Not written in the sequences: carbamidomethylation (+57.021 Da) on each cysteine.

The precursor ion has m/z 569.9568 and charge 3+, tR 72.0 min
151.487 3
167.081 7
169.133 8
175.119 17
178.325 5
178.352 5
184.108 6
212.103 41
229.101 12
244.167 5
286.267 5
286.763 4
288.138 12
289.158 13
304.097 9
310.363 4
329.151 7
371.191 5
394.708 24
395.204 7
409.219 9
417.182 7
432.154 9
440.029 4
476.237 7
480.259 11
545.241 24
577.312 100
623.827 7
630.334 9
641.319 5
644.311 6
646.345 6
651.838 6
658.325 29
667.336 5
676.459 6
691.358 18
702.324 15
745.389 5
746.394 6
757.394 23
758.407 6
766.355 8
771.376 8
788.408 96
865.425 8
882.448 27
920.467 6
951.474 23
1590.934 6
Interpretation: (carb)-LMEQLVYPNPAAYR (0.80); or something unlisted (0.20)
Measured neutral mass: 1706.849 Da
Peak annotations: 175.119 is y1, 184.108 is internal-PN-CO, 212.103 is internal-PN, 288.138 is b2, 289.158 is y5^2, 371.191 is internal-EQL, 394.708 is y7^2, 409.219 is y3, 417.182 is b3, 476.237 is y8^2, 480.259 is y4, 545.241 is b4, 577.312 is y5, 630.334 is a5, 646.345 is y11^2, 658.325 is b5, 691.358 is y6, 757.394 is b6, 771.376 is y7-NH3, 788.408 is y7, 920.467 is b7, 951.474 is y8

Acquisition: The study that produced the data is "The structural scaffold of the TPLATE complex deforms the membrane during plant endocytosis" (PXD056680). Sample from Arabidopsis thaliana. The protease here was trypsin.